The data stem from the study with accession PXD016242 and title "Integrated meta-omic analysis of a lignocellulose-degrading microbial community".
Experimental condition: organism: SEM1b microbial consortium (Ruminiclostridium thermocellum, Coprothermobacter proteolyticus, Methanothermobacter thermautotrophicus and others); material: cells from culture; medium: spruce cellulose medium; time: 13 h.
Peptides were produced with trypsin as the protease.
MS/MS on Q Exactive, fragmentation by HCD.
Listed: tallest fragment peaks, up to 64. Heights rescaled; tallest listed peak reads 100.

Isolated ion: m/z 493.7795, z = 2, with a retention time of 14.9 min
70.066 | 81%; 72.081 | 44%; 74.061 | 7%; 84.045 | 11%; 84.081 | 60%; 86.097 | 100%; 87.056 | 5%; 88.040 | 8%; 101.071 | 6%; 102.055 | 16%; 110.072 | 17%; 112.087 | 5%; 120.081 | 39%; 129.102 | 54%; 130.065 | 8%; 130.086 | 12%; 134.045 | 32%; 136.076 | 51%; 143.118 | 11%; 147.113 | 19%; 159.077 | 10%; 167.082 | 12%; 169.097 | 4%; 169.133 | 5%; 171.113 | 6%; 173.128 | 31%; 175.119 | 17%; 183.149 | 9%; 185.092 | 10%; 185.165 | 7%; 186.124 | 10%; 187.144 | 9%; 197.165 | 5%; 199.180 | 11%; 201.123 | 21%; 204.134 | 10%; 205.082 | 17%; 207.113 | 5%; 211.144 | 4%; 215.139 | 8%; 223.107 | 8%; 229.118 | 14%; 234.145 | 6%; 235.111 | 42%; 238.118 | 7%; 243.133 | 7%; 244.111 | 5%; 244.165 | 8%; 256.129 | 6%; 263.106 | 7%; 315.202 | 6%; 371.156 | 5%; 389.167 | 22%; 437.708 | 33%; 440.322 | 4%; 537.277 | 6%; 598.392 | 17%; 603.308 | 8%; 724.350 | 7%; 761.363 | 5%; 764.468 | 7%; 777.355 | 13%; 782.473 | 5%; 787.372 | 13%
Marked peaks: y1 +D (134.045), y2 +A (205.082), y4 +PS (389.167), b4 (440.322), b6 +SA (598.392), b8 +PS (782.473), y4-18 (371.156), b2-17 (211.144), b8-18 (764.468), int. SAP-18 (238.118), int. SAP (256.129), immonium P (70.066), immonium V (72.081), immonium K-17 (84.081), immonium L/I (86.097), immonium D (88.040)
Proposed peptides:
#1 KVVISAPSAD (0.70)